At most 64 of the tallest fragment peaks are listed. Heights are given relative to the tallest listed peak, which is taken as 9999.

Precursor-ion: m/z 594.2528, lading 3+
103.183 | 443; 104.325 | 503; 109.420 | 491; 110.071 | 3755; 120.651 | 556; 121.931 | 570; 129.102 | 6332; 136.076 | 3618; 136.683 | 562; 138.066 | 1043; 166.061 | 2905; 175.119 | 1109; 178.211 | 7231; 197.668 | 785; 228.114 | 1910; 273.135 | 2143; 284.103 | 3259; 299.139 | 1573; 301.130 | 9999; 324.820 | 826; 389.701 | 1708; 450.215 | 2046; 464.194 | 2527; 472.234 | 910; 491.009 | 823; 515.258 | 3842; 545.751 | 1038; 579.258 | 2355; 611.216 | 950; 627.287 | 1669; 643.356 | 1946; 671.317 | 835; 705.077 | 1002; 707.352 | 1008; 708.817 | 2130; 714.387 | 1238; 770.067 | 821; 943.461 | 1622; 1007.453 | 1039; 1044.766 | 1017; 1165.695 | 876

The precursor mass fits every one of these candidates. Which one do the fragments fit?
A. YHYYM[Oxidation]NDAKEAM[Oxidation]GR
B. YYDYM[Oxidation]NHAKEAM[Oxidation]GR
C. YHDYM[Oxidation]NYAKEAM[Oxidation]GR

YHYYM[Oxidation]NDAKEAM[Oxidation]GR, labeled A.

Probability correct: 99%
Peak assignments: 175.119 = y1, 450.215 = y4, 579.258 = y5, 707.352 = y6, 389.701 = y7(2+), 1007.453 = y9, 301.130 = b2, 464.194 = b3, 515.258 = y5-CH4SO, 643.356 = y6-CH4SO, 714.387 = y7-CH4SO, 943.461 = y9-CH4SO, 273.135 = a2, 110.071 = imm. H, 136.076 = imm. Y